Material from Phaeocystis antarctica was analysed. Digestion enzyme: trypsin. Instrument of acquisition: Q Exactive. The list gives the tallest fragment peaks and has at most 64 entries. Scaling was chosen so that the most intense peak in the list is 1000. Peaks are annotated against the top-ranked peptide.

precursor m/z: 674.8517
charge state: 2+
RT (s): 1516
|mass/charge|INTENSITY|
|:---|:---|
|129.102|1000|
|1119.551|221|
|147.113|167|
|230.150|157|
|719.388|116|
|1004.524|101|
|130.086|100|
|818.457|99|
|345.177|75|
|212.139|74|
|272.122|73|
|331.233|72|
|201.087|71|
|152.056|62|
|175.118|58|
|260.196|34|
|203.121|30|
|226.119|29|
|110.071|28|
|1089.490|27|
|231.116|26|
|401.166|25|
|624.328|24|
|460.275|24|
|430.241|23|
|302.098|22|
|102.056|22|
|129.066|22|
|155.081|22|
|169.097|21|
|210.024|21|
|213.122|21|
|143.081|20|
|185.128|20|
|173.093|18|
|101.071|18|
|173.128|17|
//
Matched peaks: {"147.113": "y1 +K", "260.196": "y2 +L", "331.233": "y3 +A", "460.275": "y4 +E", "719.388": "y7 +STA", "818.457": "y8 +V", "1004.524": "y10 +GE", "1119.551": "y11 +D", "624.328": "y12(2+) +K", "230.150": "b2 +TK", "345.177": "b3 +D", "129.102": "y1-H2O", "130.086": "y1-NH3", "212.139": "b2-H2O", "213.122": "b2-NH3", "155.081": "int TA-H2O", "173.093": "int TA", "185.128": "int AL", "201.087": "int AE", "272.122": "int AEA", "302.098": "int DGE", "401.166": "int DGEV", "102.056": "immonium E"}
Proposed sequence: TKDGEVSTAEALK (0.99)
Elemental formula: C56H97N15O23
Mass error: +0.5 ppm
Intensity explained: 86%
Backbone bonds with an ion: 9 of 12
Protein's organism: Phaeocystis antarctica